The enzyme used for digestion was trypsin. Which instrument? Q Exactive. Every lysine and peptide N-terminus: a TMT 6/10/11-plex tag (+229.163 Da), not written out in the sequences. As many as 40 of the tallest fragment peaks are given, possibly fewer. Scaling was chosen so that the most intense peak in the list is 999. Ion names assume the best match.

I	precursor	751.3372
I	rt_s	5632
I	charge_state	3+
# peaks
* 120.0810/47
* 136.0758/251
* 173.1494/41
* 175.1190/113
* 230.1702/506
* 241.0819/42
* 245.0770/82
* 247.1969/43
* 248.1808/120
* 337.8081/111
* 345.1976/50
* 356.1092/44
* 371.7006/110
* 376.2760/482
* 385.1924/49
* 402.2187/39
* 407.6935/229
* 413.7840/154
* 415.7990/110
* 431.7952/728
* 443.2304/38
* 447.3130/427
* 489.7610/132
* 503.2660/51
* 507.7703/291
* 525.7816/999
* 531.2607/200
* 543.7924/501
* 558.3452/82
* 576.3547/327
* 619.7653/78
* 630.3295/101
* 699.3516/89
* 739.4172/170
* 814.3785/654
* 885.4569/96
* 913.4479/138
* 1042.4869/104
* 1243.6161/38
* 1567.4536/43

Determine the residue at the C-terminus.
That is lysine (K).

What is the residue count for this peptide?
Peptide length = 15 residues.

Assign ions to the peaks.
376.2760  y1 +K
447.3130  y2 +A
576.3547  y3 +E
739.4172  y4 +Y
345.1976  b1 +D
402.2187  b2 +G
531.2607  b3 +E
630.3295  b4 +V
558.3452  y3-H2O
699.3516  b5-H3PO4
814.3785  b6-H3PO4
913.4479  b7-H3PO4
1042.4869  b8-H3PO4
503.2660  a3
245.0770  ED internal
136.0758  imm Y
230.1702  intact tag

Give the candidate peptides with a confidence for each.
DGEVS(ph)DVEEDEYEAK
P(correct): 99%
Alternatives: n/a

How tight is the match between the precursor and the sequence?
Compared with the calculated m/z (751.3347), the error amounts to +3.3 ppm.

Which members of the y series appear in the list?
y1, y2, y3 and y4.

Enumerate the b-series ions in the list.
b1, b2, b3 and b4.

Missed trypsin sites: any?
No, none.